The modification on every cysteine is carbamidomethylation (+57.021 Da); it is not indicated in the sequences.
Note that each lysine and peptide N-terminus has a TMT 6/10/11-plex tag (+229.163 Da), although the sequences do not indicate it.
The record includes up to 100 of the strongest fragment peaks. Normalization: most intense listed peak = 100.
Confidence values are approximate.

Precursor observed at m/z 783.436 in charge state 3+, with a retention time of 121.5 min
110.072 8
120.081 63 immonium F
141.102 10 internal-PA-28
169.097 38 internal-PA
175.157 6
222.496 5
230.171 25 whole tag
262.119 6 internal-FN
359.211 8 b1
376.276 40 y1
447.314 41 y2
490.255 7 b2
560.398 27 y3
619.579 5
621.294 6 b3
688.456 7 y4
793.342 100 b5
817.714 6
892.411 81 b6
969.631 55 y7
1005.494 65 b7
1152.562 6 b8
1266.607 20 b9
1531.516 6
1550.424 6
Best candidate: EMMGDVLFNIPALQLAK
Assignment confidence: confident
Molecular formula: C101[13C]8H180N22[15N]2O28S2
Calculated mass: 2347.3049 Da
Cleavages seen: 13 of 16
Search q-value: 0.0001
Source protein: Uncharacterized protein ces2b (ces2b, A0A8M9PZ17)
Protein positions: 1459-1475
Protein's organism: Danio rerio

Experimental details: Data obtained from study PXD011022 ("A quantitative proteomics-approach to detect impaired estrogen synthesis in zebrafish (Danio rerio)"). Origin (species): Danio rerio. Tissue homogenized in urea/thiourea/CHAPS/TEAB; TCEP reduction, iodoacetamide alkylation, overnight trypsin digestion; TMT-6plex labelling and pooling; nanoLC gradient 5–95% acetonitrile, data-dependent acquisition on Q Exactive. Sample conditions: material: liver; time: 21 days exposure. The protease used was trypsin. Instrument = Q Exactive.